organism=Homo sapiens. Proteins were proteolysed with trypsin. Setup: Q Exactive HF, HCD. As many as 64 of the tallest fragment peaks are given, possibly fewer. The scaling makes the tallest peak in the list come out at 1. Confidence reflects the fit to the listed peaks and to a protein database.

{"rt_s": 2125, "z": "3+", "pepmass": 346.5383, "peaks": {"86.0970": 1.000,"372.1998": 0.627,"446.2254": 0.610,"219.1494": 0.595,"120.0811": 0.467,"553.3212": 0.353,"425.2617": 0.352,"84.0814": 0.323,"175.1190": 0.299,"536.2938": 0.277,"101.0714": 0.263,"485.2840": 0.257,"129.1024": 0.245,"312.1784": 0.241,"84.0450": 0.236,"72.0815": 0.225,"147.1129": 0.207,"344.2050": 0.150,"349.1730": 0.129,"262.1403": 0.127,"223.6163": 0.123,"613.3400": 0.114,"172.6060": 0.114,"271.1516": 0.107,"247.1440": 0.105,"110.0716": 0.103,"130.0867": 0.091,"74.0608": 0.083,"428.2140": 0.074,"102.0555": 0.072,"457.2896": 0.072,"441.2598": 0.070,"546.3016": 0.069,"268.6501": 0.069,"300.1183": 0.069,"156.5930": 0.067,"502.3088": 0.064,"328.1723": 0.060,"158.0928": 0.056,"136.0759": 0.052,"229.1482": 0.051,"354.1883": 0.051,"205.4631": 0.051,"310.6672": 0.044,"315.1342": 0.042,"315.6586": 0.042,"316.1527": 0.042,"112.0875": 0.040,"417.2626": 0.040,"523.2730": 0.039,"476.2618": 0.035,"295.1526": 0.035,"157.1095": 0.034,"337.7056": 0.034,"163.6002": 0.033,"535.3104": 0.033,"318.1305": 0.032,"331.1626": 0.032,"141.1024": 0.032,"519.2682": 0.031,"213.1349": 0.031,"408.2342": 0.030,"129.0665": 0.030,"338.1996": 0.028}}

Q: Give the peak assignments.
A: 86.0970: Imm-L/I; 372.1998: b3+; 553.3212: y4+; 425.2617: y3+; 175.1190: y1+; 536.2938: y4-NH3+; 101.0714: Imm-Q; 485.2840: b4+; 312.1784: y2+; 84.0450: Imm-Q-NH3; 344.2050: a3+; 613.3400: b5+; 271.1516: b2+; 110.0716: Imm-H; 74.0608: Imm-T; 457.2896: a4+; 268.6501: y4-NH3++; 156.5930: y2++; 158.0928: y1-NH3+; 354.1883: b3-H2O+; 112.0875: Imm-R-NH3; 295.1526: y2-NH3+; 157.1095: y1-H2O+; 535.3104: y4-H2O+; 213.1349: y3++; 408.2342: y3-NH3+

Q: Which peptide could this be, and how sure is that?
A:
* RNTLQLHR: 99%

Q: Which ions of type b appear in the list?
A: b2, b3, b4 and b5.

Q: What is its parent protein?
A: Large ribosomal subunit protein eL15 (RPL15, P61313), residues 195 to 202.